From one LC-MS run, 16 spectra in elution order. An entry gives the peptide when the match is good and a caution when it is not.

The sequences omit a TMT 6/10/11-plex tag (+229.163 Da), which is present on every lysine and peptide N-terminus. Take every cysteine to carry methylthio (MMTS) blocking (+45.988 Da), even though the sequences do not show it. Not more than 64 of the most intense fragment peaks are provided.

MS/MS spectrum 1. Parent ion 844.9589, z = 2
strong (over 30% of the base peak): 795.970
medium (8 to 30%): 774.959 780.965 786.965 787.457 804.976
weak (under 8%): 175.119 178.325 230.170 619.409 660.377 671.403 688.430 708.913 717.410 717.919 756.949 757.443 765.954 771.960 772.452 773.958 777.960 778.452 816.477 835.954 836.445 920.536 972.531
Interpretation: SLTERSS(ph)SKR (0.80); alternatively SLTERS(ph)SSKR (0.15)
Same sequence; the site is what is uncertain.
Organism: Mus musculus | Neutral mass: 1687.903 Da
Peaks accounted for (first sequence): 175.119: y1, 230.170: whole tag, 619.409: y3, 660.377: b4, 688.430: y4-H3PO4, 708.913: b9-H3PO4(2+), 795.970: p-H3PO4(2+), 816.477: b5, 835.954: p-H2O(2+), 836.445: p-NH3(2+), 972.531: b7-H3PO4

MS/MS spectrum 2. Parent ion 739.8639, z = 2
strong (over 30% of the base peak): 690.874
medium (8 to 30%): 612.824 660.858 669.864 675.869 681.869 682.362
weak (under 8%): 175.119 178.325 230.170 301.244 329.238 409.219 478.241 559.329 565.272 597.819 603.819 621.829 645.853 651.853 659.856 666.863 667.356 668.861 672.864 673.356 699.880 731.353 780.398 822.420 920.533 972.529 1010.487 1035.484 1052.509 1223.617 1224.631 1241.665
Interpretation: VTETRSS(ph)FSR (0.80); alternatively VTETRS(ph)SFSR (0.10)
Same sequence; the site is what is uncertain.
Organism: Mus musculus | Neutral mass: 1477.713 Da
Peaks accounted for (first sequence): 175.119: y1, 230.170: whole tag, 301.244: a1, 329.238: b1, 409.219: y3, 478.241: y4-H3PO4, 559.329: b3, 565.272: y5-H3PO4, 603.819: b9-H3PO4(2+), 690.874: p-H3PO4(2+), 731.353: p-NH3(2+), 822.420: y7-H3PO4, 972.529: b7-H3PO4, 1052.509: b7-H2O

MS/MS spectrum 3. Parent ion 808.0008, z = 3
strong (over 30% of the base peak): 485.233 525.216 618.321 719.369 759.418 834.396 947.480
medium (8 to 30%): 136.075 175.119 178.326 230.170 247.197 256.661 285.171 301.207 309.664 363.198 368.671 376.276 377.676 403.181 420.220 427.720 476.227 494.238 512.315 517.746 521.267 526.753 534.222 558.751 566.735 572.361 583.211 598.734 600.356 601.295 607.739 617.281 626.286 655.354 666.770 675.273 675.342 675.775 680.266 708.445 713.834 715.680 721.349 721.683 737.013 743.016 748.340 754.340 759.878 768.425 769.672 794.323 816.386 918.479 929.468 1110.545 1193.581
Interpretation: RGS(ph)GSS(ph)EDM(ox)YLDTPTSASR (0.65); alternatively RGS(ph)GS(ph)SEDM(ox)YLDTPTSASR (0.30)
Same sequence; the site is what is uncertain.
Organism: Mus musculus | Neutral mass: 2420.981 Da
Peaks accounted for (first sequence): 136.075: immonium Y, 175.119: y1, 230.170: whole tag, 256.661: b3-H3PO4(2+), 285.171: b4-H3PO4(2+), 309.664: y6(2+), 368.671: b5-H2O(2+), 377.676: b5(2+), 420.220: y4, 512.315: b3-H3PO4, 521.267: y5, 534.222: b8-H3PO4(2+), 583.211: b8(2+), 601.295: y6-NH3, 607.739: b9-H3PO4(2+), 618.321: y6, 719.369: y7, 754.340: b5, 816.386: y8-H2O, 834.396: y8, 929.468: y9-H2O, 947.480: y9, 1110.545: y10, 1193.581: y11-CH4SO

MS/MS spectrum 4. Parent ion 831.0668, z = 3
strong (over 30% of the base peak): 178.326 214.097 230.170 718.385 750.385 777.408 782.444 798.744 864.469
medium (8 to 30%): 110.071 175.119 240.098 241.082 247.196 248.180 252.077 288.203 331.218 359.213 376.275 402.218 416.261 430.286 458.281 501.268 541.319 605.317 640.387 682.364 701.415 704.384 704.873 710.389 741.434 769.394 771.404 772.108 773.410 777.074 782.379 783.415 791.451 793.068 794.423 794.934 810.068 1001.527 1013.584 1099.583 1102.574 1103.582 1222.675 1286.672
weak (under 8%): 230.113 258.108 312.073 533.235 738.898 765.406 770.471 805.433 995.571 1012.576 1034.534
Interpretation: EVM(ox)VTTQEQTHIS(ph)HEQIR (0.99)
Modifications: oxidation on M3 and phosphorylation on S13 | Calculated mass: 2490.1777 Da | Organism: Mus musculus | Neutral mass: 2490.179 Da
Peaks accounted for: 110.071: immonium H, 175.119: y1, 230.170: whole tag, 288.203: y2, 331.218: a1, 359.213: b1, 416.261: y3, 430.286: a2, 458.281: b2, 501.268: y8-H3PO4(2+), 541.319: b3-CH4SO, 605.317: b3, 640.387: b4-CH4SO, 682.364: y5, 704.384: b4, 741.434: b5-CH4SO, 805.433: b5, 864.469: y7-H3PO4, 1001.527: y8-H3PO4, 1034.534: b7, 1099.583: b8-CH4SO, 1102.574: y9-H3PO4, 1103.582: y9-H3PO4 M+1

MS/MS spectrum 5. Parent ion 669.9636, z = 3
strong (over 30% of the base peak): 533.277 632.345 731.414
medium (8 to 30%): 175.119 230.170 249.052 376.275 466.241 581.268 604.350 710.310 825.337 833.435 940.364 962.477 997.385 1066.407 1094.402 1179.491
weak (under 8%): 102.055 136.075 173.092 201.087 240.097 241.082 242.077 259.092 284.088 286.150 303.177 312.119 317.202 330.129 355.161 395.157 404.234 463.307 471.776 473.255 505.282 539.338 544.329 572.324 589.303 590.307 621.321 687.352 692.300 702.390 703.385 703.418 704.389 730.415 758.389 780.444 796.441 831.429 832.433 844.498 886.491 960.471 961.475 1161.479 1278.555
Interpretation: SSEVVLS(ph)GDDEDYQR (0.99)
Modifications: phosphorylation on S7 | Calculated mass: 2006.8673 Da | Organism: Mus musculus | Neutral mass: 2006.869 Da
Peaks accounted for: 102.055: immonium E, 136.075: immonium Y, 175.119: y1, 230.170: whole tag, 286.150: y2-NH3, 303.177: y2, 317.202: b1, 404.234: b2, 466.241: y3, 505.282: a3, 533.277: b3, 581.268: y4, 604.350: a4, 632.345: b4, 692.300: y5-H2O, 703.418: a5, 710.310: y5, 731.414: b5, 825.337: y6, 844.498: b6, 940.364: y7, 997.385: y8, 1066.407: y9-H3PO4, 1179.491: y10-H3PO4, 1278.555: y11-H3PO4

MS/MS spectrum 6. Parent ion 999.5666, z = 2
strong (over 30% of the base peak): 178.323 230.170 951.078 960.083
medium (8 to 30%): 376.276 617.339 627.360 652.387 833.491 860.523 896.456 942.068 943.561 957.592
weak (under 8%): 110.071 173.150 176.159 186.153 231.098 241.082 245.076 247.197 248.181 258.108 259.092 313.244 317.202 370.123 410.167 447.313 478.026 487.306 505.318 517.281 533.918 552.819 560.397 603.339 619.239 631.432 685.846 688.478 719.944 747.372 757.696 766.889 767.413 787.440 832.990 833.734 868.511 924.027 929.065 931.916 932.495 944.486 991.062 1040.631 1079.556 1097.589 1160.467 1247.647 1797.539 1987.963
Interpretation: TKGDT(ph)PASAALAK (0.99)
Modifications: phosphorylation on T5 | Calculated mass: 1997.1167 Da | Organism: Mus musculus | Neutral mass: 1997.119 Da
Peaks accounted for: 230.170: whole tag, 376.276: y1, 447.313: y2, 560.397: y3, 631.432: y4, 688.478: b2, 767.413: b11-H2O(2+), 860.523: b4, 943.561: b5-H3PO4, 957.592: y8

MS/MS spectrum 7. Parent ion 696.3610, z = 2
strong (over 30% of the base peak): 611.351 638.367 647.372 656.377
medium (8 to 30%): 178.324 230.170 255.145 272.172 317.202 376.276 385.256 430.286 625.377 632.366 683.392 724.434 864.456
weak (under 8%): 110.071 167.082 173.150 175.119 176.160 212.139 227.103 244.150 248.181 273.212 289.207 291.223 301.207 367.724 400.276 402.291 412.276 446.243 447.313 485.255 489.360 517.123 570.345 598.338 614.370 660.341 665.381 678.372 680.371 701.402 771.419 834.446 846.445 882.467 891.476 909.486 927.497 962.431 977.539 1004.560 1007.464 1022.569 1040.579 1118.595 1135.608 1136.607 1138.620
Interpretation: SLPSS(ph)PELPR (0.99)
Modifications: phosphorylation on S5 | Calculated mass: 1390.7060 Da | Organism: Mus musculus | Neutral mass: 1390.707 Da
Peaks accounted for: 175.119: y1, 227.103: int PE, 230.170: whole tag, 255.145: y2-NH3, 272.172: y2, 289.207: a1, 317.202: b1, 385.256: y3, 402.291: a2, 412.276: b2-H2O, 430.286: b2, 611.351: y5, 614.370: b4, 647.372: p-H3PO4(2+), 680.371: y6-H3PO4, 683.392: b5-H3PO4, 864.456: y8-H3PO4, 909.486: b7-H3PO4, 962.431: y8, 977.539: y9-H3PO4, 1007.464: b7, 1022.569: b8-H3PO4

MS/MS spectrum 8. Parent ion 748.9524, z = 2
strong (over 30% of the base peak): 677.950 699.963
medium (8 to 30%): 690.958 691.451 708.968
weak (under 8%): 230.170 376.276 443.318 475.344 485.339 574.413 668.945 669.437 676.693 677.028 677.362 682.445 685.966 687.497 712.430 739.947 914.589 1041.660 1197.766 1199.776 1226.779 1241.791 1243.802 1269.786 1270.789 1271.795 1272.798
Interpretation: VRGTS(ph)LVVK (0.60); alternatively VRGT(ph)SLVVK (0.35)
Same sequence; the site is what is uncertain.
Organism: Mus musculus | Neutral mass: 1495.890 Da
Peaks accounted for (first sequence): 230.170: whole tag, 376.276: y1, 475.344: y2, 485.339: b2, 574.413: y3, 687.497: y4, 699.963: p-H3PO4(2+), 712.430: b5-H3PO4, 739.947: p-H2O(2+), 914.589: y7-H3PO4

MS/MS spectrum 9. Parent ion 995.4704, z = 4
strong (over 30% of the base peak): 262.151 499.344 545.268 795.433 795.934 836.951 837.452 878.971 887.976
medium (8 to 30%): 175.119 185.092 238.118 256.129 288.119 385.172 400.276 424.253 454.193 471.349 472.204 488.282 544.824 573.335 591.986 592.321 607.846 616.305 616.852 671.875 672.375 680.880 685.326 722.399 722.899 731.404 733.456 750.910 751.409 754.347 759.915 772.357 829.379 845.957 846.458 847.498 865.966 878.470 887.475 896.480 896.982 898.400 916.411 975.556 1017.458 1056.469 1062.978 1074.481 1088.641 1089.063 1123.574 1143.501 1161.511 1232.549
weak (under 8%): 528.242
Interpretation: LGVPHNQLGSQTGATTPSAESLGSEASGTSGSS(ph)APGESR (0.85); alternatively LGVPHNQLGSQTGATTPSAESLGSEASGTSGS(ph)SAPGESR (0.10)
Same sequence; the site is what is uncertain.
Modifications: phosphorylation on S33 | Calculated mass: 3977.8443 Da | Organism: Mus musculus | Neutral mass: 3977.852 Da
Peaks accounted for (first sequence): 175.119: y1, 185.092: int PS, 238.118: int PSA-H2O, 256.129: int PSA, 262.151: y2, 288.119: int SAE, 385.172: int PSAE, 400.276: b2, 424.253: b6(2+), 471.349: a3, 472.204: int PSAES, 488.282: b7(2+), 499.344: b3, 528.242: y5-NH3, 544.824: b8(2+), 545.268: y5, 573.335: b9(2+), 607.846: b10-H2O(2+), 616.305: y6, 616.852: b10(2+), 671.875: b11-H2O(2+), 672.375: b11-H2O(2+) M+1, 680.880: b11(2+), 685.326: y7-H3PO4, 722.399: b12-H2O(2+), 722.899: b12-H2O(2+) M+1, 731.404: b12(2+), 733.456: b5, 750.910: b13-H2O(2+), 751.409: b13-NH3(2+), 759.915: b13(2+), 772.357: y8-H3PO4, 795.433: b14(2+), 795.934: b14(2+) M+1, 829.379: y9-H3PO4, 836.951: b15-H2O(2+), 837.452: b15-H2O(2+) M+1, 845.957: b15(2+), 846.458: b15(2+) M+1, 847.498: b6, 887.475: b16-H2O(2+), 887.976: b16-NH3(2+), 896.480: b16(2+), 896.982: b16(2+) M+1, 916.411: y10-H3PO4, 975.556: b7, 1017.458: y11-H3PO4, 1074.481: y12-H3PO4, 1088.641: b8, 1123.574: b21-NH3(2+), 1161.511: y13-H3PO4, 1232.549: y14-H3PO4

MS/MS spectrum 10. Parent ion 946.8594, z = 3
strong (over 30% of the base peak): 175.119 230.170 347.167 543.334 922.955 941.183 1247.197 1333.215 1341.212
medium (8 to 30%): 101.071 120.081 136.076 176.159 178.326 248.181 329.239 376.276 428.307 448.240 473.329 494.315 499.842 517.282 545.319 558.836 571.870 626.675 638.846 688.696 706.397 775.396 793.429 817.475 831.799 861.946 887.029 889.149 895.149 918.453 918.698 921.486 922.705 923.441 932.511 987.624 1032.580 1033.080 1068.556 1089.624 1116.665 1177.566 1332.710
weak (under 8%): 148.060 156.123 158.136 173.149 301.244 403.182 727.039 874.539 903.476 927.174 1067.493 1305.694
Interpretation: GTEKLEPSNKYEISIDGDR (0.90)
Modifications: only the fixed ones | Calculated mass: 2837.5379 Da | Organism: Mus musculus | Neutral mass: 2837.556 Da
Peaks accounted for: 136.076: immonium Y, 175.119: y1, 230.170: whole tag, 347.167: y3, 494.315: b5(2+), 517.282: b3, 558.836: b6(2+), 775.396: y7, 861.946: y13(2+), 874.539: b4, 941.183: p-NH3(3+), 987.624: b5, 1032.580: b12(2+), 1033.080: b12(2+) M+1, 1067.493: y9, 1116.665: b6, 1332.710: b18(2+), 1333.215: b18(2+) M+1

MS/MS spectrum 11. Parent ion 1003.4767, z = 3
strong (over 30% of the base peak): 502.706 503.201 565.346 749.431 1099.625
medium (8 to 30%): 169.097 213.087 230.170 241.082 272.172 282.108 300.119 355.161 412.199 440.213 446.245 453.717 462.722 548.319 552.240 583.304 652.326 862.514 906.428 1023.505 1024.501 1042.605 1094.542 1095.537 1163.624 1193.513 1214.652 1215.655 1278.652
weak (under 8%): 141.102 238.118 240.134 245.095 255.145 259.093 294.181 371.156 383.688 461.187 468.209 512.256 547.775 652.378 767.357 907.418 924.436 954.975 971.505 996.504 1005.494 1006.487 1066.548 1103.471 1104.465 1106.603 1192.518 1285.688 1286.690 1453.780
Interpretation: SEHS(ph)NGTVAPDSPAADGPM(ox)LPSPPVPR (0.99)
Modifications: phosphorylation on S4 and oxidation on M19 | Calculated mass: 3007.3950 Da | Organism: Mus musculus | Neutral mass: 3007.408 Da
Peaks accounted for: 141.102: int AP-CO, 169.097: int AP, 213.087: int PD, 230.170: whole tag, 240.134: int PAA, 245.095: int PM(ox), 255.145: y2-NH3, 272.172: y2, 282.108: int PDS-H2O, 294.181: int PPV, 300.119: int PDS, 355.161: int PAAD, 371.156: int APDS, 383.688: b5-H3PO4(2+), 412.199: b6-H3PO4(2+), 446.245: b2, 461.187: b6(2+), 462.722: b7-H3PO4(2+), 468.209: int PDSPA, 502.706: b7-H2O(2+), 503.201: b7-NH3(2+), 512.256: b8-H3PO4(2+), 547.775: b9-H3PO4(2+), 548.319: y5-NH3, 552.240: b8-H2O(2+), 565.346: y5, 583.304: b3, 652.326: b4-H3PO4, 652.378: y6, 749.431: y7, 862.514: y8, 924.436: b7-H3PO4, 1023.505: b8-H3PO4, 1024.501: b8-H3PO4 M+1, 1042.605: y10-CH4SO, 1094.542: b9-H3PO4, 1095.537: b9-H3PO4 M+1, 1099.625: y11-CH4SO, 1103.471: b8-H2O, 1104.465: b8-NH3, 1106.603: y10, 1163.624: y11, 1192.518: b9, 1193.513: b9 M+1, 1214.652: y12-CH4SO, 1215.655: y12-CH4SO M+1, 1278.652: y12, 1285.688: y13-CH4SO, 1286.690: y13-CH4SO M+1, 1453.780: y15-CH4SO

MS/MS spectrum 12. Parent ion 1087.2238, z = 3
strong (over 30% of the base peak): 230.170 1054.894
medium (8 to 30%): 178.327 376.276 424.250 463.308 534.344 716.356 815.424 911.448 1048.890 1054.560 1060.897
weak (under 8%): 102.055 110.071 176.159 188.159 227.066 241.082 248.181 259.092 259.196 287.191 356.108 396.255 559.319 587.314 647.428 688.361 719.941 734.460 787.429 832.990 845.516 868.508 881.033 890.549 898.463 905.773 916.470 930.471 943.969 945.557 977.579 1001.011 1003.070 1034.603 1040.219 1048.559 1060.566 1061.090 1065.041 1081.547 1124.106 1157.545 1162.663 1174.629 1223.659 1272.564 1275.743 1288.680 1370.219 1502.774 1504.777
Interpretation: GHYEVTGS(ph)DDEAGKLQGSGVSLASK (0.95); alternatively GHYEVT(ph)GSDDEAGKLQGSGVSLASK (0.05)
Same sequence; the site is what is uncertain.
Modifications: phosphorylation on S8 | Calculated mass: 3258.6378 Da | Organism: Mus musculus | Neutral mass: 3258.650 Da
Peaks accounted for (first sequence): 102.055: immonium E, 110.071: immonium H, 230.170: whole tag, 259.196: a1, 287.191: b1, 376.276: y1, 396.255: a2, 424.250: b2, 463.308: y2, 534.344: y3, 559.319: a3, 587.314: b3, 647.428: y4, 688.361: a4, 716.356: b4, 734.460: y5, 787.429: a5, 815.424: b5, 845.516: y13(2+), 881.033: y14(2+), 890.549: y7, 898.463: b6-H2O, 916.470: b6, 943.969: b14-H3PO4(2+), 945.557: y15(2+), 977.579: y8, 1003.070: y16(2+), 1034.603: y9, 1054.560: p-H3PO4(3+), 1081.547: p-NH3(3+), 1157.545: b9-H3PO4, 1162.663: y10, 1223.659: y21-H3PO4(2+), 1272.564: b10-H3PO4, 1275.743: y11

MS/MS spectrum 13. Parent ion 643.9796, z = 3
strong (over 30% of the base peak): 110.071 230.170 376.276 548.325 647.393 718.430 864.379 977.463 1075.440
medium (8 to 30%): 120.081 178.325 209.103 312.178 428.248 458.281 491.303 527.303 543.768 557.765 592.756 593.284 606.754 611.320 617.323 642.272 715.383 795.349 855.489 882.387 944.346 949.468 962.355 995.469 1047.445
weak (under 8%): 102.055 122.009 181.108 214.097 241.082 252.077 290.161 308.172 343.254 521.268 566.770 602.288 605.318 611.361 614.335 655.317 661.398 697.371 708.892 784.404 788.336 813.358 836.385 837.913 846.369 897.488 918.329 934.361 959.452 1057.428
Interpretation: LDS(ph)STCLHAVGDK (0.85); alternatively LDSS(ph)TCLHAVGDK (0.10)
Same sequence; the site is what is uncertain.
Modifications: phosphorylation on S3 | Calculated mass: 1928.9143 Da | Organism: Mus musculus | Neutral mass: 1928.917 Da
Peaks accounted for (first sequence): 110.071: immonium H, 181.108: int HA-CO, 209.103: int HA, 230.170: whole tag, 308.172: int HAV, 343.254: b1, 376.276: y1, 428.248: y6(2+), 458.281: b2, 491.303: y2, 527.303: b3-H3PO4, 548.325: y3, 557.765: b8-H3PO4(2+), 593.284: b9-H3PO4(2+), 606.754: b8(2+), 611.320: p-H3PO4(3+), 614.335: b4-H3PO4, 642.272: b9(2+), 647.393: y4, 715.383: b5-H3PO4, 718.430: y5, 795.349: b5-H2O, 813.358: b5, 855.489: y6, 864.379: b6-H3PO4, 934.361: a6, 944.346: b6-H2O, 962.355: b6, 977.463: b7-H3PO4, 1047.445: a7, 1057.428: b7-H2O, 1075.440: b7

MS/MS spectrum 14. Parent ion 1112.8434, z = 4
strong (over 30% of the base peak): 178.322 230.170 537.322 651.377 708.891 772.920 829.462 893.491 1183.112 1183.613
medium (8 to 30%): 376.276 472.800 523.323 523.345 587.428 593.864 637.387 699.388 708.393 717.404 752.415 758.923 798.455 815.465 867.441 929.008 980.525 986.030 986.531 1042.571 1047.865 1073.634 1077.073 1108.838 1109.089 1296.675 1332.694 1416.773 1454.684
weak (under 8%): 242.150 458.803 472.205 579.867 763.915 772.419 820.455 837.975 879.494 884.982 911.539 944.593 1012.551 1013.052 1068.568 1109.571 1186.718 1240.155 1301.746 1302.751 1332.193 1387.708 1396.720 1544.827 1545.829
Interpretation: KAGTQELDDQIQANLPDEKVLSEEEIDDNFK (0.99)
Modifications: only the fixed ones | Calculated mass: 4447.3418 Da | Organism: Mus musculus | Neutral mass: 4447.344 Da
Peaks accounted for: 230.170: whole tag, 242.150: int QI, 376.276: y1, 472.205: int LDDQ, 472.800: b5(2+), 523.345: y2, 537.322: b6(2+), 587.428: b1, 593.864: b7(2+), 637.387: y3, 651.377: b8(2+), 699.388: int PDEK, 708.891: b9(2+), 752.415: y4, 763.915: b10-H2O(2+), 772.920: b10(2+), 798.455: int PDEKV, 820.455: b11-H2O(2+), 829.462: b11(2+), 867.441: y5, 884.982: b12-NH3(2+), 893.491: b12(2+), 911.539: int PDEKVL, 929.008: b13(2+), 944.593: b5, 980.525: y6, 986.030: b14(2+), 986.531: b14(2+) M+1, 1012.551: y13(2+), 1013.052: y13(2+) M+1, 1042.571: b15(2+), 1068.568: y14-NH3(2+), 1073.634: b6, 1077.073: y14(2+), 1109.571: y7, 1183.112: y16(2+), 1183.613: y16(2+) M+1, 1186.718: b7, 1296.675: y18(2+), 1301.746: b8, 1302.751: b8 M+1, 1332.193: y19(2+), 1387.708: y20-NH3(2+), 1416.773: b9, 1454.684: y10, 1544.827: b10, 1545.829: b10 M+1

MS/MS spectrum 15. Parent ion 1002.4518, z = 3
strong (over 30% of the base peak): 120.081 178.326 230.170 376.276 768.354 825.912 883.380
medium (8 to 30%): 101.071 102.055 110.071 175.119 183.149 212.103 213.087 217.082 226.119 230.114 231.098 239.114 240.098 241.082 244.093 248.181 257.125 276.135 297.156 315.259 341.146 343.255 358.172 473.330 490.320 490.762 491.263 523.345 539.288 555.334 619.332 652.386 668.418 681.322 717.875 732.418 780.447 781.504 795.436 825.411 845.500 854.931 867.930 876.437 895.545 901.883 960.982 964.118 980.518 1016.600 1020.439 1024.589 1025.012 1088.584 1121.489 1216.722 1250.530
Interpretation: LM(ox)ELLNETS(ph)PSSQETHDSPFCLR (0.55); alternatively LM(ox)ELLNETSPSS(ph)QETHDSPFCLR (0.15); alternatively LM(ox)ELLNET(ph)SPSSQETHDSPFCLR (0.15); alternatively LM(ox)ELLNETSPS(ph)SQETHDSPFCLR (0.15)
Same sequence; the site is what is uncertain.
Neutral mass: 3004.334 Da
Peaks accounted for (first sequence): 101.071: immonium Q, 102.055: immonium E, 110.071: immonium H, 120.081: immonium F, 175.119: y1, 230.170: whole tag, 315.259: a1, 343.255: b1, 555.334: b3-CH4SO, 619.332: b3, 668.418: b4-CH4SO, 681.322: y5, 732.418: b4, 768.354: y6, 781.504: b5-CH4SO, 845.500: b5, 883.380: y7, 895.545: b6-CH4SO, 1020.439: y8, 1024.589: b7-CH4SO, 1088.584: b7, 1121.489: y9, 1250.530: y10

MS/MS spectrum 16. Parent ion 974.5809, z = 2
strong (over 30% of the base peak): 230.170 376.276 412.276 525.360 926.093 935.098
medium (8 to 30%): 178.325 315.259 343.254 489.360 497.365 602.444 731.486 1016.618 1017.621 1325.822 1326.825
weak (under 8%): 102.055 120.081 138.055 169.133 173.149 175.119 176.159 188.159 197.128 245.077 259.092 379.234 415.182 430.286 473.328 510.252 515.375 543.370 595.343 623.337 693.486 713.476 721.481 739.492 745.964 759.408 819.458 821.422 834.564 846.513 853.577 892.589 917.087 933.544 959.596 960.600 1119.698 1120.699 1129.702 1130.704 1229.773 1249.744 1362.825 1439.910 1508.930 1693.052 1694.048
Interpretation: IS(ph)LPVIGLDELLK (0.99)
Modifications: phosphorylation on S2 | Calculated mass: 1947.1463 Da | Organism: Mus musculus | Neutral mass: 1947.147 Da
Peaks accounted for: 102.055: immonium E, 230.170: whole tag, 315.259: a1, 343.254: b1, 376.276: y1, 412.276: b2-H3PO4, 415.182: int GLDE, 489.360: y2, 510.252: b2, 525.360: b3-H3PO4, 595.343: a3, 602.444: y3, 623.337: b3, 713.476: y4-H2O, 721.481: b5-H3PO4, 731.486: y4, 819.458: b5, 834.564: b6-H3PO4, 846.513: y5, 959.596: y6, 960.600: y6 M+1, 1016.618: y7, 1017.621: y7 M+1, 1119.698: b9-H3PO4, 1129.702: y8, 1130.704: y8 M+1, 1325.822: y10

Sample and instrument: The sample was obtained from Mus musculus. Sample details: strain: C57BL/6J; material: quadriceps muscle; extract: TiO2 phosphopeptide enrichment (acetyl-lysine flow-through); sex: male; mixed groups: young, aged, aged + Corylin, pooled reference. Proteolysis: trypsin. Mass spectrometer used: Orbitrap Fusion Lumos.